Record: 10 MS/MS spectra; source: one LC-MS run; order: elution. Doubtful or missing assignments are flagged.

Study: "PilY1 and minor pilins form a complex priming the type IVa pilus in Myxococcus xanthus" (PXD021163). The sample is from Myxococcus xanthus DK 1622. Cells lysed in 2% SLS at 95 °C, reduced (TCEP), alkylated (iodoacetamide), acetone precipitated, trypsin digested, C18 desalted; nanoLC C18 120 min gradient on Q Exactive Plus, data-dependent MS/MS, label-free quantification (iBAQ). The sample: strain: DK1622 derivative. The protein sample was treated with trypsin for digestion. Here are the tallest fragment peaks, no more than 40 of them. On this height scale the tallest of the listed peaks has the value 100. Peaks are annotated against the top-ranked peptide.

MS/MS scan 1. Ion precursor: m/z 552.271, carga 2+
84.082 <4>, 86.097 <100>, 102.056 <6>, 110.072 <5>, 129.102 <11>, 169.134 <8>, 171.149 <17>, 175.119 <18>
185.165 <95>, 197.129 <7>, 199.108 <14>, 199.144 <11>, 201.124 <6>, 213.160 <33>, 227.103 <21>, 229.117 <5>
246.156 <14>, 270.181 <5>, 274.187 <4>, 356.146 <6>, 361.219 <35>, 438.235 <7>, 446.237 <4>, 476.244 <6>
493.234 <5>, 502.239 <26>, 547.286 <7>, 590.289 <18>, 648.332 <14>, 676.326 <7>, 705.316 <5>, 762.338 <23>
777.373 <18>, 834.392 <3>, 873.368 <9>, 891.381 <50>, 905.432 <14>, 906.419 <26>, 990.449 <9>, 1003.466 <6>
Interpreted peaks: 906.419: y8, 502.239: y9^2, 777.373: y7, 175.119: y1, 246.156: y2, 648.332: y6, 169.134: a2, 547.286: y5, 197.129: b2, 356.146: int(PEE), 1003.466: y9, 102.056: imm E, 493.234: y9-H2O^2, 446.237: y4
Likeliest peptide: VPEETTAEAR isolated at M+1 [very likely, 90%]
Probably mixed in: VVAASPTSSER, 2+, precursor 552.29. Ions: 199.144: b2, 270.181: b3, 676.326: y6, 834.392: y8, 905.432: y9

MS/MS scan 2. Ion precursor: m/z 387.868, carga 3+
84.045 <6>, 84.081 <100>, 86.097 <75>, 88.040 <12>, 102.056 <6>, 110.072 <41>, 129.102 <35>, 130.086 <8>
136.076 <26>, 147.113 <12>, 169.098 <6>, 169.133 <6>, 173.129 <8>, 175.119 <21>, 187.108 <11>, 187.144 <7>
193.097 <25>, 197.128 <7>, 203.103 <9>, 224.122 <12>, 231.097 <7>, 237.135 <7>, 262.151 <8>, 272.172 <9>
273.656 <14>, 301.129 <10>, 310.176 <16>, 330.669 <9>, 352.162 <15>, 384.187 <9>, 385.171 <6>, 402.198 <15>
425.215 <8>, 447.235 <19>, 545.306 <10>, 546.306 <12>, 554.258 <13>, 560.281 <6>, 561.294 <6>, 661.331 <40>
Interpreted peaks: none made
Likeliest peptide: none found

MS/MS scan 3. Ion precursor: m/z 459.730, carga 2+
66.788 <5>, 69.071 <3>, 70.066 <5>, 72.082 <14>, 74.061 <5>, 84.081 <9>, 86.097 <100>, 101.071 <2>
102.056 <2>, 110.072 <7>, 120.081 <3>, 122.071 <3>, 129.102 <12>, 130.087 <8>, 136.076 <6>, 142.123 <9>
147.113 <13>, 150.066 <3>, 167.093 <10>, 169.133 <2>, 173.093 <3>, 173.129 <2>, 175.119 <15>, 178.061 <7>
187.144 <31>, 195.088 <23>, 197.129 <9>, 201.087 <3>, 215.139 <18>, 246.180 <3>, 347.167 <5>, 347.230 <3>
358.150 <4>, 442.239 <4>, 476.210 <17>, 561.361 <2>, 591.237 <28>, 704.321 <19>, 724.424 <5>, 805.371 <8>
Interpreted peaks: none made
Likeliest peptide: no reliable match

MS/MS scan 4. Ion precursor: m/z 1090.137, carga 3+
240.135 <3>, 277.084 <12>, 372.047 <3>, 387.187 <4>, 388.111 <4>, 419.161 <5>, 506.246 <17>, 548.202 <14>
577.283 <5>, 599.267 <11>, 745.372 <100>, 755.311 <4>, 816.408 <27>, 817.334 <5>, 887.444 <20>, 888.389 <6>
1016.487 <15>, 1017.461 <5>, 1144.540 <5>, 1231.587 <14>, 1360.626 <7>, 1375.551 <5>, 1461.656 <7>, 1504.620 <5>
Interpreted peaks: none made
Likeliest peptide: unknown

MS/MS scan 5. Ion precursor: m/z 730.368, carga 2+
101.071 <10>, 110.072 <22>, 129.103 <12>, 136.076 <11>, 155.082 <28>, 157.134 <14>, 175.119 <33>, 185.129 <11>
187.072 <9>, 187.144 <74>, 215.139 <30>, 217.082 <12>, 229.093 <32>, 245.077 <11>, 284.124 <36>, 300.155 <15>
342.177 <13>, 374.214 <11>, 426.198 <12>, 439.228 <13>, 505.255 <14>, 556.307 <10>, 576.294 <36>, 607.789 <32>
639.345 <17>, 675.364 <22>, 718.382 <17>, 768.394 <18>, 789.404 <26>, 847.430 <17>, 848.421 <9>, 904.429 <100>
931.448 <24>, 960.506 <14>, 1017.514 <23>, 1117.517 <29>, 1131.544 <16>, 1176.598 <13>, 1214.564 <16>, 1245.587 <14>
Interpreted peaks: none made
Likeliest peptide: none found

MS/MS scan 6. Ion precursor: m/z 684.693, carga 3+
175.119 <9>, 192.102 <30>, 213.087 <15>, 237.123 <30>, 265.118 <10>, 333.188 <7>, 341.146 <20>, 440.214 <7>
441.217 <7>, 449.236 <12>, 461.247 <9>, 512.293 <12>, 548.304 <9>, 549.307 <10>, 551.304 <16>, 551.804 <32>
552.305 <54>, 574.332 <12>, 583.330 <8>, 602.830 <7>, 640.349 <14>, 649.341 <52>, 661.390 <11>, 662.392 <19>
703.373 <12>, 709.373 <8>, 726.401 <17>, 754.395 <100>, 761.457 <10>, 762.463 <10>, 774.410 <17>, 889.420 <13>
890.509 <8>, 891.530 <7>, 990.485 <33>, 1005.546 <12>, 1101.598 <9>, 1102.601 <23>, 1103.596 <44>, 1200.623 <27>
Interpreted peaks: 754.395: b8, 649.341: y12^2, 990.485: y9, 1200.623: y11, 726.401: a8, 774.410: y7, 640.349: b7, 512.293: b5, 703.373: y6, 574.332: y5, 461.247: y4, 175.119: y1, 583.330: b6, 333.188: y3
Likeliest peptide: RAQGVAGNPPITDAELQSAR isolated at M+1 [very likely, 90%]

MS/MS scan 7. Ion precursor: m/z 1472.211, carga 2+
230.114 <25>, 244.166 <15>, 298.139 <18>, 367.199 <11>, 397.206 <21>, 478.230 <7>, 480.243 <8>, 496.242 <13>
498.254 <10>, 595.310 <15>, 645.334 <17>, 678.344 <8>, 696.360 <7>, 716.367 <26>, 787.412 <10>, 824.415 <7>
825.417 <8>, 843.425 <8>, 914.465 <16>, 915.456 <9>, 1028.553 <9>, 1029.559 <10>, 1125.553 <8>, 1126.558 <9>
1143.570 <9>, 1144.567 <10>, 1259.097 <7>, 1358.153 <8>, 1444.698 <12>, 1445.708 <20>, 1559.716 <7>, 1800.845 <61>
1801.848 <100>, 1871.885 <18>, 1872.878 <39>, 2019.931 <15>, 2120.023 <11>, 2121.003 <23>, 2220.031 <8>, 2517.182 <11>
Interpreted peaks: none made
Likeliest peptide: unassigned
A peptide near this m/z would explain some peaks: TQPTPAEVTFAPSGNTEADQLAAC[+57.0215]LQPK, 2+, precursor 1471.72. Ions: 230.114: b2, 244.166: y2, 645.334: y5, 787.412: y7, 824.415: b8, 1028.553: y9, 1143.570: b11

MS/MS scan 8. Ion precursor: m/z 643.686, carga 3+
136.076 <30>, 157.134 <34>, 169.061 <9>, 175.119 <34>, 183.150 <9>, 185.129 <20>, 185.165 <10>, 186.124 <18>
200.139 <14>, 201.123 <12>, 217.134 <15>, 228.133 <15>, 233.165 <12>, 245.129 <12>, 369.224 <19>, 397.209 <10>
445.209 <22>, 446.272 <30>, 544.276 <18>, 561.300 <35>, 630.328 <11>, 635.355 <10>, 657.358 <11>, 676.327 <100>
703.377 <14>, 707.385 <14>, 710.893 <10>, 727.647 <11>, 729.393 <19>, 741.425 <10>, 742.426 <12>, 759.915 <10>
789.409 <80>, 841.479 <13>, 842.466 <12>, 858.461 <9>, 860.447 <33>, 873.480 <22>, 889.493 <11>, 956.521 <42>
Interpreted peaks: none made
Likeliest peptide: unidentified

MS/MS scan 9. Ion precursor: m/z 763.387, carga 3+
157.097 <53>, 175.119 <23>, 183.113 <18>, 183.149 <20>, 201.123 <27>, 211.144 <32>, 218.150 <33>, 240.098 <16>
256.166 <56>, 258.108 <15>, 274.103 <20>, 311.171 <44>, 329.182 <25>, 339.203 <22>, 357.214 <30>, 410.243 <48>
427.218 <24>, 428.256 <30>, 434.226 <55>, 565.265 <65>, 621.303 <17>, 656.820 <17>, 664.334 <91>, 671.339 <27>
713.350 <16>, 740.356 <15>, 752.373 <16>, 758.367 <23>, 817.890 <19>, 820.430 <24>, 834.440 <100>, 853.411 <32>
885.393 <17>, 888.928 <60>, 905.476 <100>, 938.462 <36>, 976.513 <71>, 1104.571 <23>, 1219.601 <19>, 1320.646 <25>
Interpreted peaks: none made
Likeliest peptide: unidentified

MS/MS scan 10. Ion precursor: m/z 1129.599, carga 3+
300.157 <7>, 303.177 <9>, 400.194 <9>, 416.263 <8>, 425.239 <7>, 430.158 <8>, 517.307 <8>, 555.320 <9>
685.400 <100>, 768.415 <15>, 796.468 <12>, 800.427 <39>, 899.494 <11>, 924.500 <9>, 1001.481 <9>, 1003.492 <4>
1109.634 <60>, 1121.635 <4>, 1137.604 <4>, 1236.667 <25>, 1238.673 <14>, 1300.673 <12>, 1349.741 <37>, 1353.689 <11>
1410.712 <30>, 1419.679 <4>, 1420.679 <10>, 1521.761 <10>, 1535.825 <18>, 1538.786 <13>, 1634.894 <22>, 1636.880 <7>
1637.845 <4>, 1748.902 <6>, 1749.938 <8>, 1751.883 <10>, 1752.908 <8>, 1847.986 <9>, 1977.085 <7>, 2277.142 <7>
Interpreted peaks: none made
Likeliest peptide: unidentified
A peptide near this m/z would explain some peaks: VAEVALGRPDIDIWVNVQGDEPLVDPATLQR, 3+, precursor 1129.26. Ions: 300.157: b3, 303.177: y2, 416.263: y3, 517.307: y4, 685.400: y6, 796.468: b8, 800.427: y7, 899.494: y8, 1109.634: y10, 1121.635: b11, 1238.673: y11, 1349.741: b13, 1535.825: b14, 1538.786: y14, 1634.894: b15, 1637.845: y15, 1751.883: y16, 2277.142: b21